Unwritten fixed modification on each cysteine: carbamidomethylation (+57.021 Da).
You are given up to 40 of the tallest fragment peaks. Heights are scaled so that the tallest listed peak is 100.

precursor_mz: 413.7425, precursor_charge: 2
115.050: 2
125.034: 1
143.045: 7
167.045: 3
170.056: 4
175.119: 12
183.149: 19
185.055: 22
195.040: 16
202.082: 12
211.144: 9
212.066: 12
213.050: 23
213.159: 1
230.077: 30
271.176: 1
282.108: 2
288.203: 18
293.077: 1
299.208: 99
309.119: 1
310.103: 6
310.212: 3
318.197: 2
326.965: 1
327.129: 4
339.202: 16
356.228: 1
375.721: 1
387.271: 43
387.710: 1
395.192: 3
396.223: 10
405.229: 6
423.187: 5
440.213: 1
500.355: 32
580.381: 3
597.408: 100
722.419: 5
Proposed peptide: DNPLVIR (secure, 99%)
Monoisotopic mass: 825.4709 Da
Residues the ladder does not order: none
Annotation:
- 175.119: y1+
- 288.203: y2+
- 387.271: y3+
- 500.355: y4+
- 597.408: y5+
- 299.208: y5++
- 356.228: y6++
- 230.077: b2+
- 327.129: b3+
- 440.213: b4+
- 271.176: y2-NH3+
- 580.381: y5-NH3+
- 212.066: b2-H2O+
- 213.050: b2-NH3+
- 309.119: b3-H2O+
- 310.103: b3-NH3+
- 423.187: b4-NH3+
- 202.082: a2+
- 405.229: parent-NH3++
- 183.149: int PL-CO
- 211.144: int PL
- 213.159: int LV
- 310.212: int PLV

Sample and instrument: Proteolysis was carried out with trypsin. Acquired on Orbitrap Astral.